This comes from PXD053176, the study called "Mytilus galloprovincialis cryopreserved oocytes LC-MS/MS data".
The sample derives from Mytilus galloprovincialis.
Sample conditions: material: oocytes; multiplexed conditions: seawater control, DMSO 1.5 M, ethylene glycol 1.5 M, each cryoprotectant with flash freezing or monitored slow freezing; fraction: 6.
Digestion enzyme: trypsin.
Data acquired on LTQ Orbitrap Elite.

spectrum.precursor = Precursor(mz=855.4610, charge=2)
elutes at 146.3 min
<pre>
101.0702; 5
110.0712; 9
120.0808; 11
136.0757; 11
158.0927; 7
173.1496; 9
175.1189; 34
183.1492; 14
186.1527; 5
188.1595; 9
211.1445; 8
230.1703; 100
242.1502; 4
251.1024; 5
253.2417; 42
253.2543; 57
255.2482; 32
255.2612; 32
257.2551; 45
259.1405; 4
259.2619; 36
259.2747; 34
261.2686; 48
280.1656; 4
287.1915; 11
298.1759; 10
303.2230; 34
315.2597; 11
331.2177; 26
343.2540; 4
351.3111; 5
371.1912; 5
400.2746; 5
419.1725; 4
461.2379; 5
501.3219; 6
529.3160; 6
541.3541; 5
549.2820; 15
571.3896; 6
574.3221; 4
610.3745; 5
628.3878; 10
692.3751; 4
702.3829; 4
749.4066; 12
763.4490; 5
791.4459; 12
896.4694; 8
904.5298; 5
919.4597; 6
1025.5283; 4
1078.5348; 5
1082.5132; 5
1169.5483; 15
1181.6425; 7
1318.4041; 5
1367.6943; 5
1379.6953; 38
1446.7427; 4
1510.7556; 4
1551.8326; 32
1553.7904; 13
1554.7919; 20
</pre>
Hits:
1. (+229.16)-TPISYLQELC(+57.02)TR (confidence 0.99)
Mass error: +3.1 ppm | Explained intensity: 40% | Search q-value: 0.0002 | Source protein: MG_TARBP2 (A0A140H124) | Residues: 8-19 | Precursor neutral mass: 1708.907 Da
Marked peaks:
175.1189	y1
549.2820	y4
919.4597	y7
1082.5132	y8
1169.5483	y9
1379.6953	y11
331.2177	b1
541.3541	b3
628.3878	b4
791.4459	b5
904.5298	b6
158.0927	y1-NH3
259.1405	y2-NH3
419.1725	y3-NH3
610.3745	b4-H2O
303.2230	a1
400.2746	a2
763.4490	a5
280.1656	internal PIS-H2O
298.1759	internal PIS
371.1912	internal LQE
461.2379	internal PISY
574.3221	internal PISYL
702.3829	internal PISYLQ
101.0702	immonium Q
136.0757	immonium Y
230.1703	whole tag
Probably co-isolated: (+229.16)-LGEYGFQNALIVR [z=2] - b3 529.3160, y5 571.3896, b4 692.3751, b5 749.4066, b6 896.4694